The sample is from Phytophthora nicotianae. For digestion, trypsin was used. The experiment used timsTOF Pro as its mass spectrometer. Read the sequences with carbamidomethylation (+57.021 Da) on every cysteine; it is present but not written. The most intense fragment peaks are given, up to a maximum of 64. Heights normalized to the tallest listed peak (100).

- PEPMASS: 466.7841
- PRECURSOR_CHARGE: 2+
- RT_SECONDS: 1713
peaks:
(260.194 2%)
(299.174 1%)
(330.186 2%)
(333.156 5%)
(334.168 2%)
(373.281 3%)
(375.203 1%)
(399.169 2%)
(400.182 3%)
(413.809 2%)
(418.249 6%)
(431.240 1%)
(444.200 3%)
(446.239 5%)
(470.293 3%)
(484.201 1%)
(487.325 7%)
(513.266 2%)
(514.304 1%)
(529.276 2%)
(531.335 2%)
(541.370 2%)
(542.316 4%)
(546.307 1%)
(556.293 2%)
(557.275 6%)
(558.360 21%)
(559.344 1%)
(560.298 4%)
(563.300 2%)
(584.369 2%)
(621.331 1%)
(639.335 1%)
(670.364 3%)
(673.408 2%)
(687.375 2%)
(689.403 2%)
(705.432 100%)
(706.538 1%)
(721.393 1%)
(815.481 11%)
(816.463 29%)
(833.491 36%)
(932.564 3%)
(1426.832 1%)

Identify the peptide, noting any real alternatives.
VQFANLLK, 99%

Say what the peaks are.
y6 = 705.432; y7 = 833.491; y7-NH3 = 816.463; y5 = 558.360; y4 = 487.325; b4 = 446.239; internal FAN = 333.156; y4-NH3 = 470.293; y3 = 373.281; y2 = 260.194; b3 = 375.203; internal ANL = 299.174

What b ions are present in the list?
b3 and b4.